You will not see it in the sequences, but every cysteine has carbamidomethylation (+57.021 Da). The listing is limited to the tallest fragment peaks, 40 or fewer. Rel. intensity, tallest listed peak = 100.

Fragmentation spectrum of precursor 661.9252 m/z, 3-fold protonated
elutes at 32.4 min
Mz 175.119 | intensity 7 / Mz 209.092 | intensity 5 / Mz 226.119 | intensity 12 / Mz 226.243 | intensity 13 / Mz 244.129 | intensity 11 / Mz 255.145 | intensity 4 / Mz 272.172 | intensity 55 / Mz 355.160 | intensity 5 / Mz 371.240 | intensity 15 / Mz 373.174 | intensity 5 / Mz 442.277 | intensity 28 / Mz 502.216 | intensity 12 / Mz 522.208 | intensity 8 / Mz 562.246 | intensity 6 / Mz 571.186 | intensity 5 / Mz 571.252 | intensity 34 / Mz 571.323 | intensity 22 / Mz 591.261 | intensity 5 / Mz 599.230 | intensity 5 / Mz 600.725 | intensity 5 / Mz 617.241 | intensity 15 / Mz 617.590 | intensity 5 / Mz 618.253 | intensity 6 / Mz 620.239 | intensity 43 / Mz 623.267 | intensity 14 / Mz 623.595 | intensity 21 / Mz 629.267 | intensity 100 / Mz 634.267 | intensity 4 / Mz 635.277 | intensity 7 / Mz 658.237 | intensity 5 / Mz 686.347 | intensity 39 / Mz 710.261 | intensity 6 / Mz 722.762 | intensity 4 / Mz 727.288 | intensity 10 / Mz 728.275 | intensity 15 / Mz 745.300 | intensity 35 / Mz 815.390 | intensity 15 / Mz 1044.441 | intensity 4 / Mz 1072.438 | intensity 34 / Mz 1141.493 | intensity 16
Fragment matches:
175.119 → y1
272.172 → y2
371.240 → y3
442.277 → y4
571.323 → y5
686.347 → y6
815.390 → y7
620.239 → y10 2+
244.129 → b2
373.174 → b3
502.216 → b4
617.241 → b5
745.300 → b6
255.145 → y2-NH3
1044.441 → y9-H3PO4
1141.493 → y10-H3PO4
571.252 → y10-H3PO4 2+
635.277 → y11-H3PO4 2+
226.119 → b2-H2O
355.160 → b3-H2O
599.230 → b5-H2O
727.288 → b6-H2O
728.275 → b6-NH3
600.725 → b10-H3PO4 2+
658.237 → b11-H3PO4 2+
722.762 → b12-H3PO4 2+
629.267 → prec-H3PO4 3+
Plausible peptides: {"DKEEDQPS(+79.97)CEDEAVPR": "almost certain, 99%"}
Modifications: phosphorylation on S8
Formula: C75H119N22O37PS
Matched intensity: 80%
Bonds covered: 12 of 15
Precursor neutral mass: 1982.754 Da
Stretches of unproven order: D1-K2, P7-C9

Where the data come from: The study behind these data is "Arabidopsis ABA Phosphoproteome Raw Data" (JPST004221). The origin of the sample is Arabidopsis thaliana. The sample: strain: Col-0; genotype: wild type; material: shoot; treatment: abscisic acid (ABA); dose: 50 µM; time: 90 min; extract: phosphopeptide enrichment (HAMMOC). Protease for the digest: trypsin. Run on Q Exactive, fragmented with HCD.